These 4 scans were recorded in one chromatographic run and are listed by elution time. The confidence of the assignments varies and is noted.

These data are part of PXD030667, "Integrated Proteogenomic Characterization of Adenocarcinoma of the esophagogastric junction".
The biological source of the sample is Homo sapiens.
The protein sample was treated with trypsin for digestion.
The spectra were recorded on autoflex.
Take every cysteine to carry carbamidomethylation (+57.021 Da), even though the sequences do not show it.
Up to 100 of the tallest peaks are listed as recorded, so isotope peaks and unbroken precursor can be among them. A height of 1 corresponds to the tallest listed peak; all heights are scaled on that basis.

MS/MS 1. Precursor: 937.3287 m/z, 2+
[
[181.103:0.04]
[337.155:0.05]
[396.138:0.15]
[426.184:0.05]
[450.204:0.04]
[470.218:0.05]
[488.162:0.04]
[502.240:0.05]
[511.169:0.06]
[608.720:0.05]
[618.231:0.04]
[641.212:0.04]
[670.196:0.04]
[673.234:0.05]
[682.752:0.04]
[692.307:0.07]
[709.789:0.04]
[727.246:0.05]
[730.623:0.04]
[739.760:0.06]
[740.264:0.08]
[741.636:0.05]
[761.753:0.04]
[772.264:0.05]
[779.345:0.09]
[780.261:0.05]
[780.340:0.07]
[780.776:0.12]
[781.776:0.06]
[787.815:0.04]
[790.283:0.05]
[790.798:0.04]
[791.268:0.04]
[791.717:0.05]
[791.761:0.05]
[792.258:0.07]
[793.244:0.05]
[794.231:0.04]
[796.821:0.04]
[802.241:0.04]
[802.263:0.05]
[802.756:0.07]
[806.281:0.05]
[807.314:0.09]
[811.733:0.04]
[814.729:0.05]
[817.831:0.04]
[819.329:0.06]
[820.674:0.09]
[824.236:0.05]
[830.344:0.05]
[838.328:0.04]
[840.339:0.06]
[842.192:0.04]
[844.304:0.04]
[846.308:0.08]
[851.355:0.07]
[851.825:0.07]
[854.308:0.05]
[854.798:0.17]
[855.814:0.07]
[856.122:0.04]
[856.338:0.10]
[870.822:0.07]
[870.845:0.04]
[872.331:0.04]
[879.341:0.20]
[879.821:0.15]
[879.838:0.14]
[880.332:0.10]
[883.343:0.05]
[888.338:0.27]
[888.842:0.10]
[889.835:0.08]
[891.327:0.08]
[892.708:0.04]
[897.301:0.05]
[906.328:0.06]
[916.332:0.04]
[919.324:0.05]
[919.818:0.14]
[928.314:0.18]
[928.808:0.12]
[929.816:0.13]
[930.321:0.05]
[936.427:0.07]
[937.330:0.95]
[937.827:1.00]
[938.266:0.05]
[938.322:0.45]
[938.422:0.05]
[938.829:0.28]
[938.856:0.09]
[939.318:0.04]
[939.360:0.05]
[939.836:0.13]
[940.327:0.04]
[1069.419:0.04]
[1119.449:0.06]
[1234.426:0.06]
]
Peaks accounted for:
| m/z | ion |
|---|---|
| 396.138 | y3 +TEM[Oxidation] |
| 511.169 | y4 +D |
| 727.246 | y6 +SE |
| 928.314 | y8 +SN |
| 692.307 | b7 |
| 779.345 | b8 +S |
| 1234.426 | b12 |
| 739.760 | b14^2 +ED |
| 790.283 | b15^2 +T |
| 854.798 | b16^2 +E |
| 780.776 | y14-H2O^2 |
| 450.204 | b5-H2O |
| 608.720 | b12-H2O^2 |
| 673.234 | b13-H2O^2 |
| 846.308 | b16-NH3^2 |
| 888.338 | p-H3PO4^2 |
| 937.330 | p^2 |
| 740.264 | b14^2 iso1 |
| 888.842 | p-H3PO4^2 iso1 |
| 937.827 | p^2 iso1 |
| 938.322 | p^2 iso2 |
| 938.829 | p^2 iso3 |
Candidate: AHSTASHSS[Phospho]SNSEDTEM[Oxidation]
Posterior probability: 0.40
Other contenders: AHSTASHSSS[Phospho]NSEDTEM[Oxidation] 0.30; AHSTASHS[Phospho]SSNSEDTEM[Oxidation] 0.10; AHSTASHSSSNS[Phospho]EDTEM[Oxidation] 0.10; another sequence or form 0.10
Same sequence; the site is what is uncertain.
Observed mass: 1872.643 Da

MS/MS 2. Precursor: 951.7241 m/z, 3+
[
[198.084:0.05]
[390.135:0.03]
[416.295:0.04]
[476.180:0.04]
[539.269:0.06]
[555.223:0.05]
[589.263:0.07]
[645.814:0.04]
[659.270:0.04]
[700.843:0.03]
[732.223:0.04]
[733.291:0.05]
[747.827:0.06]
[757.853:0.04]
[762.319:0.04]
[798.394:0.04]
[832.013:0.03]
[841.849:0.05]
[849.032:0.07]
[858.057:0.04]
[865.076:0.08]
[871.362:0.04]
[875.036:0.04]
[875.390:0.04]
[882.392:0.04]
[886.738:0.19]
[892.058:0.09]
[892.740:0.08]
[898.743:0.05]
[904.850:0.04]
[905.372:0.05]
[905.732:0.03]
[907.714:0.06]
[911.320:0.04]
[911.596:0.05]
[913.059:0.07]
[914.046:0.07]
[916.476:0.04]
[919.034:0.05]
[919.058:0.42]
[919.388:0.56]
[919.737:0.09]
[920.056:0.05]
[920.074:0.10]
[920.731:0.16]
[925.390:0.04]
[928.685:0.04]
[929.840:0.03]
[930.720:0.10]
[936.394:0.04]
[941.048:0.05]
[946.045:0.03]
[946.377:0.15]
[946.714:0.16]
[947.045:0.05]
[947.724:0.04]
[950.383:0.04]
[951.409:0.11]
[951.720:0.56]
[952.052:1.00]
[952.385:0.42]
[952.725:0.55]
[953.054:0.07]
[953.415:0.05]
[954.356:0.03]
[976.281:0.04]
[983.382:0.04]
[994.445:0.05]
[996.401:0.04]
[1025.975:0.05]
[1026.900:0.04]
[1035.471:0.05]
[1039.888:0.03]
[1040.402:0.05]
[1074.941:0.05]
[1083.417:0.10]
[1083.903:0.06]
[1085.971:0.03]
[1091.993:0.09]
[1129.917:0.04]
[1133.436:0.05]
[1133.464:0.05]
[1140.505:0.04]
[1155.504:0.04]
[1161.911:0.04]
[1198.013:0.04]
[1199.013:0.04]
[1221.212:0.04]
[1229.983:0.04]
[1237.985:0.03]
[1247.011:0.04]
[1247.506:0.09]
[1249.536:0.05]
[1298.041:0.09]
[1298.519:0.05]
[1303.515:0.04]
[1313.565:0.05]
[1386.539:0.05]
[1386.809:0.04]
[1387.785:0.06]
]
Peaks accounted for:
| m/z | ion |
|---|---|
| 416.295 | y3 +RLK |
| 1083.417 | y17^2 |
| 1247.011 | y20^2 +DLV |
| 476.180 | b4 |
| 589.263 | b5 +L |
| 645.814 | b11^2 |
| 757.853 | b13^2 +HS |
| 1039.888 | b17^2 |
| 1161.911 | b19^2 +ED |
| 733.291 | y12-H3PO4^2 |
| 1140.505 | y19-H3PO4^2 |
| 1198.013 | y20-H3PO4^2 |
| 1237.985 | y20-H2O^2 |
| 919.058 | p-H3PO4^3 |
| 946.045 | p-NH3^3 |
| 951.720 | p^3 |
| 919.388 | p-H3PO4^3 iso1 |
| 952.052 | p^3 iso1 |
| 952.385 | p^3 iso2 |
| 952.725 | p^3 iso3 |
| 1247.506 | y20^2 iso1 |
Candidate: NM[Oxidation]VDLVNTHHLHSS[Phospho]S[Phospho]DDEDDRLK
Posterior probability: 0.35
Other contenders: NM[Oxidation]VDLVNTHHLHS[Phospho]SS[Phospho]DDEDDRLK 0.25; NM[Oxidation]VDLVNTHHLHS[Phospho]S[Phospho]SDDEDDRLK 0.25
Same sequence; the site is what is uncertain.
From protein: Serine/threonine-protein phosphatase 6 regulatory subunit 1 (PPP6R1, Q9UPN7)
Organism: Homo sapiens
Observed mass: 2852.150 Da

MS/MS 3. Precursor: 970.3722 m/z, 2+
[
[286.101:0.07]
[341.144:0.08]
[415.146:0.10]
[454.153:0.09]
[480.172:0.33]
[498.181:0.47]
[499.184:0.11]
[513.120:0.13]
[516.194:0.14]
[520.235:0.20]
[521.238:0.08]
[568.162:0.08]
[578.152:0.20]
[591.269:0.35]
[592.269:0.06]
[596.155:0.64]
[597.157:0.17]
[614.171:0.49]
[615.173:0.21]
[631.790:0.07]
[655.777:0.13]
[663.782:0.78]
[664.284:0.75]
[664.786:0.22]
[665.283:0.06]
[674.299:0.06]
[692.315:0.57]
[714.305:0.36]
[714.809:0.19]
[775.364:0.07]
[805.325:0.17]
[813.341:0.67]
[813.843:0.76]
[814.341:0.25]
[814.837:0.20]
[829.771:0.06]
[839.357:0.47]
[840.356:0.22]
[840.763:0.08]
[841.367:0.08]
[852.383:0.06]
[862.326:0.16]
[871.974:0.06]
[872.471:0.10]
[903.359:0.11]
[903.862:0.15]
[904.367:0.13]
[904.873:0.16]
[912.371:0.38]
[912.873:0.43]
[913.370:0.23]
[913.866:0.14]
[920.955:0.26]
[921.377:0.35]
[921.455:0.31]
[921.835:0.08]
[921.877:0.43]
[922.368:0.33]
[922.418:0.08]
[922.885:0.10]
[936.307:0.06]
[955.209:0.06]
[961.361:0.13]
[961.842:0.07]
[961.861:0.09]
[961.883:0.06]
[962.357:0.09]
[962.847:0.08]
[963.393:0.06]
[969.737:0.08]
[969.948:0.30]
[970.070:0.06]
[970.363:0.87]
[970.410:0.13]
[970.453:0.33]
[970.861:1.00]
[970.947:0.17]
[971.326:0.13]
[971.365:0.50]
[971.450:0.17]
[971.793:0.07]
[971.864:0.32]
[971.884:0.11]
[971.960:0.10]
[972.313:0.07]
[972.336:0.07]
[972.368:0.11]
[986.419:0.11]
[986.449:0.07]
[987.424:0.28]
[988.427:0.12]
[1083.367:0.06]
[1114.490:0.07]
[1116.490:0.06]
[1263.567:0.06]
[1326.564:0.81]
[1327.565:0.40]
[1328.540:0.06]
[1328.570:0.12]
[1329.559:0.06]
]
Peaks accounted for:
| m/z | ion |
|---|---|
| 520.235 | y4 |
| 591.269 | y5 +A |
| 692.315 | y6 +T |
| 839.357 | y7 +M[Oxidation] |
| 986.419 | y8 +F |
| 1114.490 | y9 +Q |
| 1326.564 | y11 +PD |
| 663.782 | y11^2 |
| 714.305 | y12^2 +T |
| 862.326 | y14^2 +S[Phospho]E |
| 513.120 | b4 |
| 614.171 | b5 +T |
| 674.299 | y6-H2O |
| 922.418 | y8-CH4SO |
| 813.341 | y14-H3PO4^2 |
| 286.101 | b3-H3PO4 |
| 415.146 | b4-H3PO4 |
| 516.194 | b5-H3PO4 |
| 596.155 | b5-H2O |
| 936.307 | b8-H2O |
| 1083.367 | b9-H2O |
| 921.377 | p-H3PO4^2 |
| 961.361 | p-H2O^2 |
| 961.842 | p-NH3^2 |
| 970.363 | p^2 |
| 341.144 | int. PDQ |
| 521.238 | y4 iso1 |
| 592.269 | y5 iso1 |
| 597.157 | b5-H2O iso1 |
| 615.173 | b5 iso1 |
| 664.284 | y11^2 iso1 |
| 664.786 | y11^2 iso2 |
| 665.283 | y11^2 iso3 |
| 714.809 | y12^2 iso1 |
| 813.843 | y14-H3PO4^2 iso1 |
| 814.341 | y14-H3PO4^2 iso2 |
| 814.837 | y14-H3PO4^2 iso3 |
| 840.356 | y7 iso1 |
| 841.367 | y7 iso2 |
| 921.877 | p-H3PO4^2 iso1 |
| 961.861 | p-H2O^2 iso1 |
| 962.357 | p-H2O^2 iso2 |
| 970.861 | p^2 iso1 |
| 971.365 | p^2 iso2 |
| 971.864 | p^2 iso3 |
| 1327.565 | y11 iso1 |
| 1328.570 | y11 iso2 |
Candidate: ESS[Phospho]ETPDQFM[Oxidation]TADETR
Posterior probability: 0.65
Other contenders: ES[Phospho]SETPDQFM[Oxidation]TADETR 0.20; ESSET[Phospho]PDQFM[Oxidation]TADETR 0.10
Same sequence; the site is what is uncertain.
From protein: CD44 antigen (CD44, P16070)
Organism: Homo sapiens
Observed mass: 1938.730 Da

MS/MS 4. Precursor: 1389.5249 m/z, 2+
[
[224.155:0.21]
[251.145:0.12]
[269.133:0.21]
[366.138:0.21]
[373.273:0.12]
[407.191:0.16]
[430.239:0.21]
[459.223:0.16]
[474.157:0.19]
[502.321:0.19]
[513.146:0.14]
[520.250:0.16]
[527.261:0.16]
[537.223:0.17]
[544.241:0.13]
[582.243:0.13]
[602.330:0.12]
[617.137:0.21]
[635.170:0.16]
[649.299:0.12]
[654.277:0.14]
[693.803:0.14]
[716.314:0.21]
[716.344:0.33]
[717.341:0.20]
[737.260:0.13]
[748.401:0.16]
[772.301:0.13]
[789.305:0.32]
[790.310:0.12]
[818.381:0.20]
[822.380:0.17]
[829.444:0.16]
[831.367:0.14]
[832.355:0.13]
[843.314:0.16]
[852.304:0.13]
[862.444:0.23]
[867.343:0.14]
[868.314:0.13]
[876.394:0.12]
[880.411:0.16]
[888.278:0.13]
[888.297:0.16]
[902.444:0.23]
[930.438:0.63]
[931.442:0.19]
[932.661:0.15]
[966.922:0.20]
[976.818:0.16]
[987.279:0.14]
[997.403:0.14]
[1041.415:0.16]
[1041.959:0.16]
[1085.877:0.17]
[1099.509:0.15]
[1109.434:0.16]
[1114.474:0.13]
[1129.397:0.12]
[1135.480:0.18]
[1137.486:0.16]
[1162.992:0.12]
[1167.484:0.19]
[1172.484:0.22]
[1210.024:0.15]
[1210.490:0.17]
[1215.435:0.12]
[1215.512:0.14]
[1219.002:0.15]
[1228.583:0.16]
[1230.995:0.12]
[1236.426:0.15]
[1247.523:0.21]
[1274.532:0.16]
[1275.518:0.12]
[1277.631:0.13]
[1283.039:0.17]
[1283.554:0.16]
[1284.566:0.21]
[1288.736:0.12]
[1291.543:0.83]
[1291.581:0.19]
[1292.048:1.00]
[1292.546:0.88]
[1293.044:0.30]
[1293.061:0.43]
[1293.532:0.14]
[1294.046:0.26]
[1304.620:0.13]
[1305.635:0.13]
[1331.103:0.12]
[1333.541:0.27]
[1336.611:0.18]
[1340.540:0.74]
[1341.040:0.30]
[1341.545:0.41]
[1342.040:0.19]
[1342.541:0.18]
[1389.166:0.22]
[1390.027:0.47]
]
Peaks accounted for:
| m/z | ion |
|---|---|
| 407.191 | y3 +EMK |
| 251.145 | b2 +HI |
| 716.344 | b6 |
| 831.367 | b7 +D |
| 930.438 | b8 +V |
| 1129.397 | y9-H3PO4 |
| 1215.435 | y20-H3PO4^2 |
| 832.355 | b14-NH3^2 |
| 902.444 | a8 |
| 1340.540 | p-H3PO4^2 |
| 717.341 | b6 iso1 |
| 931.442 | b8 iso1 |
| 1341.040 | p-H3PO4^2 iso1 |
| 1341.545 | p-H3PO4^2 iso2 |
| 1342.040 | p-H3PO4^2 iso3 |
Candidate: HIVNHDDVFEESEELS[Phospho]S[Phospho]DEEMK
Posterior probability: 0.70
Other contenders: HIVNHDDVFEES[Phospho]EELSS[Phospho]DEEMK 0.15; HIVNHDDVFEES[Phospho]EELS[Phospho]SDEEMK 0.05
Same sequence; the site is what is uncertain.
From protein: Erbin (ERBIN, Q96RT1)
Organism: Homo sapiens
Observed mass: 2777.035 Da